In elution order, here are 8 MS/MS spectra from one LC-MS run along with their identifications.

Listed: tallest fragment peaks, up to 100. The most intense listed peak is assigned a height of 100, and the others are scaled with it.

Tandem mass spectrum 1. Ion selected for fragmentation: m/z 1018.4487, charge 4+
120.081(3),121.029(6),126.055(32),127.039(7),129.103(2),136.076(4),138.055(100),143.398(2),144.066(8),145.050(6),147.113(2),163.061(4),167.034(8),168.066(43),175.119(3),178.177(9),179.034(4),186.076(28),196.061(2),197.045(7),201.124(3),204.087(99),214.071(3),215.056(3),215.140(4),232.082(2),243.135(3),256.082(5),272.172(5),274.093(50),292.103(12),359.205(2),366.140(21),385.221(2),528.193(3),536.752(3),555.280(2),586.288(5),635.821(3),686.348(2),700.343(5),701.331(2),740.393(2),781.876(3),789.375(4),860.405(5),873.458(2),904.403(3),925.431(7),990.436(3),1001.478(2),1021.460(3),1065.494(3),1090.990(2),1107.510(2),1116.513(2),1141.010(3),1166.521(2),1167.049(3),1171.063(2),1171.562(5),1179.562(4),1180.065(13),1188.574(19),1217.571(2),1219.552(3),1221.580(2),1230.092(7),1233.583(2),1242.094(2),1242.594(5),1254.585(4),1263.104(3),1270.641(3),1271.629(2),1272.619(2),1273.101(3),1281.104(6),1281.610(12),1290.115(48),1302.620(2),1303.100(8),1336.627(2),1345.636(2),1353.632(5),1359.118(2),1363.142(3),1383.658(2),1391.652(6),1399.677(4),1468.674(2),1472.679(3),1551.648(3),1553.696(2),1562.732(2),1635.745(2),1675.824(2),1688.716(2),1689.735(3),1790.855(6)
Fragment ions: 138.055 is ox HexNAc fragment, 204.087 is ox HexNAc, 274.093 is ox NeuAc-H2O, 1290.115 is Y1^2, 168.066 is ox HexNAc-2H2O, 186.076 is ox HexNAc-H2O, 366.140 is ox HexHexNAc, 292.103 is ox NeuAc, 144.066 is ox HexNAc fragment, 925.431 is b8, 1391.652 is Y2^2, 1790.855 is b15, 700.343 is b12^2, 1171.562 is b10, 860.405 is Y1^3, 136.076 is immonium Y, 1399.677 is b12, 1472.679 is Y3^2, 1270.641 is b11, 1363.142 is Y1+Fuc^2, 528.193 is ox Hex2HexNAc, 781.876 is b13^2, 536.752 is b9^2, 635.821 is b11^2, 120.081 is immonium F, 555.280 is b4, 147.113 is y1, 385.221 is y3, 1553.696 is Y4^2, 1562.732 is b13, 701.331 is y6, 1675.824 is b14, 129.103 is y1-H2O
Possible sequences: {"HNFRPGTDFVVEYIDSNHTK, glycosylated (about 1695 Da of glycan, composition uncertain)": "fairly high, 90%"}
Neutral mass: 4069.766 Da

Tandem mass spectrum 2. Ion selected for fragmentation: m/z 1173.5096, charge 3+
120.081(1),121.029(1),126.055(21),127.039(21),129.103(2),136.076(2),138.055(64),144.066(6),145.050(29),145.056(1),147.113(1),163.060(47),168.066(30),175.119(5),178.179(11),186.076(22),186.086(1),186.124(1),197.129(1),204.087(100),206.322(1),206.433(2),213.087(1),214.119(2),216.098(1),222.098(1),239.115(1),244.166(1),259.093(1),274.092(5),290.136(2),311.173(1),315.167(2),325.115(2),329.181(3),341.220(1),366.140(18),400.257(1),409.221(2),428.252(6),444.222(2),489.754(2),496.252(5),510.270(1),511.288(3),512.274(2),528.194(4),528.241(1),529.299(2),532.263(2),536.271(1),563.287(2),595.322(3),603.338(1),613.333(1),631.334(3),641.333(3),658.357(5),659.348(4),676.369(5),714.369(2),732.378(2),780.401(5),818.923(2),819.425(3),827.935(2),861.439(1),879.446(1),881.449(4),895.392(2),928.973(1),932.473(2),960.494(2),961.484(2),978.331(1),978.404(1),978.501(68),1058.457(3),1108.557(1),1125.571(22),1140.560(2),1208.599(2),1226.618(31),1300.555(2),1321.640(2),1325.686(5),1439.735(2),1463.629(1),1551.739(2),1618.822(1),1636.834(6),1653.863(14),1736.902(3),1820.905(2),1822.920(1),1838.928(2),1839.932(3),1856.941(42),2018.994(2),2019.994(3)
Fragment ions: 204.087 is ox HexNAc, 978.501 is y9, 138.055 is ox HexNAc fragment, 1856.941 is Y1, 1226.618 is y11, 168.066 is ox HexNAc-2H2O, 186.076 is ox HexNAc-H2O, 1125.571 is y10, 366.140 is ox HexHexNAc, 1653.863 is Y0, 428.252 is b4, 144.066 is ox HexNAc fragment, 780.401 is y7, 496.252 is y4, 1325.686 is y12, 658.357 is b6-H2O, 175.119 is y1, 676.369 is b6, 881.449 is y8, 528.194 is ox Hex2HexNAc, 595.322 is y5, 329.181 is b3, 511.288 is b5-H2O, 960.494 is y9-H2O, 409.221 is y3, 489.754 is y9^2, 214.119 is int(NV), 529.299 is b5, 315.167 is int(TNV), 512.274 is b5-NH3, 961.484 is y9-NH3, 1439.735 is y13, 1208.599 is y11-H2O, 563.287 is y10^2, 928.973 is Y1^2, 216.098 is int(TN), 311.173 is b3-H2O, 186.086 is int(GQ), 400.257 is a4, 186.124 is int(NV-CO), 197.129 is b2-H2O, 120.081 is immonium F
Possible sequences: {"LTN[+1864.6342]VTFPTGQVSSFR": "fairly high, 90%"}
Modified residues: an N-glycan of composition HexNAc2Hex9 on N3 | Monoisotopic mass: 3517.4864 Da | Neutral mass: 3517.507 Da | Stretches of unproven order: L1-T2, G9-Q10, S13-F14

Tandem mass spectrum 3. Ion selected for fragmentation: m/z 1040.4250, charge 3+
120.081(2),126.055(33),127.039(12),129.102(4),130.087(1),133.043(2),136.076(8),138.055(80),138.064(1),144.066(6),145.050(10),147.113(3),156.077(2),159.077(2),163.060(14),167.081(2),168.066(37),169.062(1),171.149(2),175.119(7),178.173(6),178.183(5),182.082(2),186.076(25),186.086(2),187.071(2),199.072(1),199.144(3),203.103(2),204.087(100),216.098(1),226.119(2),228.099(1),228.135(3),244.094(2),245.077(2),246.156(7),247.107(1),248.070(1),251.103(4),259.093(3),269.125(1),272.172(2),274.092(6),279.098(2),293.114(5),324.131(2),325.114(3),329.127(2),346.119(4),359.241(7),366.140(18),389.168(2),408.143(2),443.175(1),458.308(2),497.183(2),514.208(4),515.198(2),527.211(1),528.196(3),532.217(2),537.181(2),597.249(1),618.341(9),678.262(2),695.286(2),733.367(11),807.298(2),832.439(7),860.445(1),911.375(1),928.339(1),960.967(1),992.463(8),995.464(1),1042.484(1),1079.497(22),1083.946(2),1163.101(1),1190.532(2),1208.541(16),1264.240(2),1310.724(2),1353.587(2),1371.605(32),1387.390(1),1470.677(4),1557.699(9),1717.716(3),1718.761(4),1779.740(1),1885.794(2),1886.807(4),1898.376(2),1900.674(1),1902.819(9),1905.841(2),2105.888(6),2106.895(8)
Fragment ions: 204.087 is ox HexNAc, 138.055 is ox HexNAc fragment, 168.066 is ox HexNAc-2H2O, 1371.605 is y11, 186.076 is ox HexNAc-H2O, 1079.497 is y9, 366.140 is ox HexHexNAc, 1208.541 is y10, 733.367 is y6, 618.341 is y5, 1557.699 is y13, 1902.819 is Y0, 2106.895 is Y1 13C, 136.076 is immonium Y, 992.463 is y8, 175.119 is y1, 359.241 is y3, 832.439 is y7, 246.156 is y2, 144.066 is ox HexNAc fragment, 2105.888 is Y1, 293.114 is int(YE), 514.208 is b5-H2O, 1470.677 is y12, 346.119 is b3, 528.196 is ox Hex2HexNAc, 1717.716 is y14, 678.262 is b6-NH3, 458.308 is y4, 186.086 is b2, 807.298 is b7-NH3, 1190.532 is y10-H2O, 133.043 is immonium C(cam), 695.286 is b6, 1353.587 is y11-H2O, 532.217 is b5, 515.198 is b5-NH3, 169.062 is b2-NH3, 248.070 is int(C[+57.0215]S)
Possible sequences: {"ANC[+57.0215]SVYESC[+57.0215]VDC[+57.0215]VLAR plus an N-glycan near 1216 Da; its composition is open": "fairly high, 90%"}
Neutral mass: 3118.253 Da

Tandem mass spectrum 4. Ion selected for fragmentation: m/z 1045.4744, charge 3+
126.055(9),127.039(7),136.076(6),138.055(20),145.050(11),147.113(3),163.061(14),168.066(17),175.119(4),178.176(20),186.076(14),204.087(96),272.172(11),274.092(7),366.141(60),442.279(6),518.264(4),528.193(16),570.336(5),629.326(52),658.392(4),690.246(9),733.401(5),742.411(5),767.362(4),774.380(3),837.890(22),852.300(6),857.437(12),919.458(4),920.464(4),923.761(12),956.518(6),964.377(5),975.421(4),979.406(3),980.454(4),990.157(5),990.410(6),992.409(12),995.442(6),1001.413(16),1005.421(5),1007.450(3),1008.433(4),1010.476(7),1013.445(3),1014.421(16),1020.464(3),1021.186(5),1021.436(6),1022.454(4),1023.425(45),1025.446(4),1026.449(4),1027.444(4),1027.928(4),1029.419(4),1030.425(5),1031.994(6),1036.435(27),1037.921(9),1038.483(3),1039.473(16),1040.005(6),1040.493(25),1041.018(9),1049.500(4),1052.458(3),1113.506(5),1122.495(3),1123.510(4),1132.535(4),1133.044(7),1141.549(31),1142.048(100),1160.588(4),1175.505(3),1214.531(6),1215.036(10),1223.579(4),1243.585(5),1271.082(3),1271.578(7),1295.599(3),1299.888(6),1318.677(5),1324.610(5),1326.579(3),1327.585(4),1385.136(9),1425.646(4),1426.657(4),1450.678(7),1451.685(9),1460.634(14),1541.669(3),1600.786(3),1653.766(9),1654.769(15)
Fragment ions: 204.087 is ox HexNAc, 366.141 is ox HexHexNAc, 629.326 is y5, 1141.549 is Y1^2, 138.055 is ox HexNAc fragment, 168.066 is ox HexNAc-2H2O, 528.193 is ox Hex2HexNAc, 186.076 is ox HexNAc-H2O, 857.437 is y7, 1451.685 is b14 13C, 1450.678 is b14, 956.518 is y8, 1040.005 is Y0^2, 742.411 is y6, 518.264 is b5, 1160.588 is y10, 1123.510 is b11, 147.113 is y1
Possible sequences: {"AEFAVANDTGFVDIPQQEK carrying about 1054 Da of N-glycan of unsettled composition, taking the precursor as the M+1 isotope peak": "fairly high, 90%"}
Neutral mass: 3133.401 Da

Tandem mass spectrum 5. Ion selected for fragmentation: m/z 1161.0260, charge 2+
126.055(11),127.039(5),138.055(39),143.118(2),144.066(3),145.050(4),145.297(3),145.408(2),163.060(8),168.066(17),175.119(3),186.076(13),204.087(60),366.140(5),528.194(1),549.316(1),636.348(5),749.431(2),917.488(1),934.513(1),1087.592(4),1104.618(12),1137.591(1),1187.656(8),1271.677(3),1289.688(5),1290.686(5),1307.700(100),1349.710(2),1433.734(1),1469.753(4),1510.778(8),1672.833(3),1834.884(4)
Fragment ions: 1307.700 is Y1, 204.087 is ox HexNAc, 138.055 is ox HexNAc fragment, 168.066 is ox HexNAc-2H2O, 186.076 is ox HexNAc-H2O, 1104.618 is Y0, 1510.778 is Y2, 366.140 is ox HexHexNAc, 636.348 is y5, 1834.884 is Y4, 175.119 is y1, 1672.833 is Y3, 144.066 is ox HexNAc fragment, 749.431 is y6, 143.118 is a2, 549.316 is y4, 528.194 is ox Hex2HexNAc, 934.513 is y8, 917.488 is y8-NH3
Possible sequences: {"GIAN[+1216.4229]LSNFIR": "fairly high, 90%"}
Modified residues: an N-glycan of composition HexNAc2Hex5 on N4 | Monoisotopic mass: 2320.0316 Da | Neutral mass: 2320.037 Da | Stretches of unproven order: G1-I2, A3-N4, N7-I9

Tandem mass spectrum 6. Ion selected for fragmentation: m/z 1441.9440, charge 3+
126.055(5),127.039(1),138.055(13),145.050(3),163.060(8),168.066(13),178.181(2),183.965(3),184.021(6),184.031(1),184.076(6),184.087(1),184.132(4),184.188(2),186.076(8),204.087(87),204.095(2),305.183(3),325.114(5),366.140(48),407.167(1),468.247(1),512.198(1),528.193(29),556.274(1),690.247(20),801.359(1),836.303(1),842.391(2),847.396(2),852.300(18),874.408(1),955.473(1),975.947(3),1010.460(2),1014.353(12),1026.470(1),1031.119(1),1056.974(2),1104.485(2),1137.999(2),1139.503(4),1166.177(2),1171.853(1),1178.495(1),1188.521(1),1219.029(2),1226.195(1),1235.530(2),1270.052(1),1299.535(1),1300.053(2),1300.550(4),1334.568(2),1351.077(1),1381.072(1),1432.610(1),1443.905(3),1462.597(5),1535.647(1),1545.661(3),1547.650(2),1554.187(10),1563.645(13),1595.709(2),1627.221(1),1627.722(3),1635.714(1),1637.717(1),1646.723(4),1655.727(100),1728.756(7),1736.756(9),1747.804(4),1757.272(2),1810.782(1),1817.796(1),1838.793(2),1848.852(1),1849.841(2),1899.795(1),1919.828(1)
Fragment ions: 1655.727 is Y1^2, 204.087 is ox HexNAc, 366.140 is ox HexHexNAc, 528.193 is ox Hex2HexNAc, 138.055 is ox HexNAc fragment, 1563.645 is b13, 168.066 is ox HexNAc-2H2O, 1554.187 is Y0^2, 186.076 is ox HexNAc-H2O, 1462.597 is b12, 1139.503 is b10, 305.183 is y3, 1757.272 is Y2^2, 1010.460 is b9, 847.396 is b8, 556.274 is b5, 1299.535 is b11, 1535.647 is a13, 1171.853 is Y2^3, 468.247 is y4
Possible sequences: {"LQAQDSGFYEC[+57.0215]YTPSTDTQYLGNYSAK with an N-glycan of about 1216 Da, composition not settled": "fairly high, 90%"}
Neutral mass: 4322.810 Da

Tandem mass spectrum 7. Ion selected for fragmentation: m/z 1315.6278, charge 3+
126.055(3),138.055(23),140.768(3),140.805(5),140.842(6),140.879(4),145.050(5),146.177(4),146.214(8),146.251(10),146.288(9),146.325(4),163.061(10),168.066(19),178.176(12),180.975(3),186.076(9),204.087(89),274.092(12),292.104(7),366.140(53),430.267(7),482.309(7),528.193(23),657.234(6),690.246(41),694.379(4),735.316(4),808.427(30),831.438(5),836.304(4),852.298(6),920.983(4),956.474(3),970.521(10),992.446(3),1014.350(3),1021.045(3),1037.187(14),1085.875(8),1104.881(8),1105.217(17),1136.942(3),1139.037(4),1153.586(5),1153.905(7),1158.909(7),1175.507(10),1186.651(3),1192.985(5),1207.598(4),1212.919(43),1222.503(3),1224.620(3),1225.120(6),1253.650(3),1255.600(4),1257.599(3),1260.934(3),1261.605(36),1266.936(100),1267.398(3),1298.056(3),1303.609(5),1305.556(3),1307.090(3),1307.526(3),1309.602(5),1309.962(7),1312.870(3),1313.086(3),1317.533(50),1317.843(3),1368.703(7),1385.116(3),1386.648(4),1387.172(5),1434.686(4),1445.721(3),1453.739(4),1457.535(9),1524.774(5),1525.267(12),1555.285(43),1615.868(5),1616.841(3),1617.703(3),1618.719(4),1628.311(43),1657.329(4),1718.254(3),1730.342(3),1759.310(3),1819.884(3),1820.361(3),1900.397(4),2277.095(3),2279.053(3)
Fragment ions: 1266.936 is Y5^3, 204.087 is ox HexNAc, 366.140 is ox HexHexNAc, 1212.919 is Y4^3, 1555.285 is Y1^2, 1628.311 is Y1+Fuc^2, 808.427 is y14^2, 528.193 is ox Hex2HexNAc, 138.055 is ox HexNAc fragment, 168.066 is ox HexNAc-2H2O, 1105.217 is Y2^3 13C, 1037.187 is Y1^3, 970.521 is y17^2, 186.076 is ox HexNAc-H2O, 1085.875 is Y1+Fuc^3, 1104.881 is Y2^3, 430.267 is y4, 1158.909 is Y3^3, 1615.868 is y14, 831.438 is y7, 694.379 is y6, 1453.739 is Y0^2, 1186.651 is y10, 1021.045 is y18^2
Possible sequences: {"VDHESLNATPQVAMQVLEIHYTPSVK plus an N-glycan near 1038 Da; its composition is open": "fairly high, 90%"}
Neutral mass: 3943.862 Da

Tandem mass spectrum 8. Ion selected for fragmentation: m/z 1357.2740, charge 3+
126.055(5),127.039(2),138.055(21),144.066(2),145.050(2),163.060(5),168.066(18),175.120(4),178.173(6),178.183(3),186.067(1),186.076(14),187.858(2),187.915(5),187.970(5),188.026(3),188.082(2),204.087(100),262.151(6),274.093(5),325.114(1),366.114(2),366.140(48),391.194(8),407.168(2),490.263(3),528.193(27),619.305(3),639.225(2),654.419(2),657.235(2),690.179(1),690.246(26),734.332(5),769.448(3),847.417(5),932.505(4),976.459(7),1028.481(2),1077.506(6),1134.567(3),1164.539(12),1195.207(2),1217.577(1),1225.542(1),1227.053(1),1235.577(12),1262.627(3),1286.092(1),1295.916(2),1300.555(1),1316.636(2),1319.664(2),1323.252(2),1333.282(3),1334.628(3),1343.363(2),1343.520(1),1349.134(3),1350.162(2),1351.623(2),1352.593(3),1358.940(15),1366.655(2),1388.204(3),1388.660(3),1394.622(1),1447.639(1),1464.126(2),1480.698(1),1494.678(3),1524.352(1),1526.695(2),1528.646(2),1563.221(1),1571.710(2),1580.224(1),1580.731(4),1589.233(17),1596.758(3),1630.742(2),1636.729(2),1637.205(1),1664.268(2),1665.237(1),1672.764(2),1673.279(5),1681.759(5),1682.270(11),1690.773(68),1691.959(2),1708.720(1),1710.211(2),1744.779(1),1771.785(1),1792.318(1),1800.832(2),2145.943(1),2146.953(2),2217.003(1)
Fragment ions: 204.087 is ox HexNAc, 1690.773 is Y1^2, 366.140 is ox HexHexNAc, 528.193 is ox Hex2HexNAc, 138.055 is ox HexNAc fragment, 168.066 is ox HexNAc-2H2O, 1589.233 is Y0^2, 186.076 is ox HexNAc-H2O, 1235.577 is y11, 1164.539 is y10, 391.194 is y3, 976.459 is y8, 262.151 is y2, 1077.506 is y9, 734.332 is y6, 847.417 is y7, 175.120 is y1, 932.505 is b8, 619.305 is y5, 1596.758 is b14, 1494.678 is y13, 1134.567 is b10, 769.448 is b7, 490.263 is y4, 1262.627 is b11, 1316.636 is y12-H2O, 1195.207 is Y2^3, 654.419 is b6, 144.066 is ox HexNAc fragment, 1744.779 is y15, 1792.318 is Y2^2, 1217.577 is y11-H2O
Possible sequences: {"LVIQSLDYSDQGNYSC[+57.0215]VASTELDEVESR, glycosylated (about 892 Da of glycan, composition uncertain)": "fairly high, 90%"}
Neutral mass: 4068.800 Da

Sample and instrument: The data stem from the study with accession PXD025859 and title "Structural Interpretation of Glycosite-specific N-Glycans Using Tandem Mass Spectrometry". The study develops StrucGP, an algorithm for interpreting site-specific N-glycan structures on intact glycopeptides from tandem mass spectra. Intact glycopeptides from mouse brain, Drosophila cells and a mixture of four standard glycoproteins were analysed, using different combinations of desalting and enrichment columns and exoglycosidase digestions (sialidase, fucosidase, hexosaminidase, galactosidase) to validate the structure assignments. Sample details: organism: Mus musculus; material: brain; treatment: hexosaminidase. Digestion enzyme: trypsin. Mass spectrometer: Orbitrap Fusion Lumos. Fragmentation method: HCD.